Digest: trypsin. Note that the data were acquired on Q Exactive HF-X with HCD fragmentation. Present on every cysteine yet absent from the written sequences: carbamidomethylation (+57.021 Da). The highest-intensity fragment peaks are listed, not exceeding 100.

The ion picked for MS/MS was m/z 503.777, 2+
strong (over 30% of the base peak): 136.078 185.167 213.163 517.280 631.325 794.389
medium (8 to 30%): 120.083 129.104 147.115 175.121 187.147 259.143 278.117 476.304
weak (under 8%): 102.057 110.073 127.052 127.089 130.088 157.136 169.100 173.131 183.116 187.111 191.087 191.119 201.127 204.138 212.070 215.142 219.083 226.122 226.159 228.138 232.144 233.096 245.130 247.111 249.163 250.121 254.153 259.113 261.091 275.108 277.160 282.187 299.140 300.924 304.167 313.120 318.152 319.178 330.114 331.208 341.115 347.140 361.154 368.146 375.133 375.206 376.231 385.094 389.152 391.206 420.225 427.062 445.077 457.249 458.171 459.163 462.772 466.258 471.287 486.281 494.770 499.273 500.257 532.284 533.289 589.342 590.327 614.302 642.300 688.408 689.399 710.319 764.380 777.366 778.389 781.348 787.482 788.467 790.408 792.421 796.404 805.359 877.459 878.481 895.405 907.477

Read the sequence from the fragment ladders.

Precursor at m/z 503.777 and 2+, hence neutral mass 1005.539 Da.

y series, C-terminal end first, starting from the mass of water plus a proton (19.018):
y1 175.121: +156.103 = R
y2 232.144: +57.023 = G
y3 319.178: +87.034 = S
y4 420.225: +101.047 = T
y5 517.280: +97.055 = P
y6 631.325: +114.045 = N
y7 794.389: +163.064 = Y
y8 907.477: +113.088 = L/I
From the last y ion to the intact peptide (MH+): 99.07 = V

b ladder from the N-terminus, baseline proton = 1.007:
b2 213.163: +212.156 = a gap (could be L/I + V, in either order)
b3 376.231: +163.068 = Y

Match = VIYNPTSGR, mass (calc.) = 1005.524 Da. The ladders do not distinguish L from I.

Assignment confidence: 0.99
Identified fragments:
* 136.078 = imm(Y)
* 175.121 = y1
* 185.167 = a2
* 213.163 = b2
* 232.144 = y2
* 249.163 = int(IY-CO)
* 250.121 = int(YN-CO)
* 259.143 = y5^2
* 277.160 = int(IY)
* 278.117 = int(YN)
* 319.178 = y3
* 376.231 = b3
* 391.206 = int(IYN)
* 420.225 = y4
* 494.770 = prec-H2O^2
* 499.273 = y5-H2O
* 500.257 = y5-NH3
* 517.280 = y5
* 614.302 = y6-NH3
* 631.325 = y6
* 777.366 = y7-NH3
* 794.389 = y7
* 907.477 = y8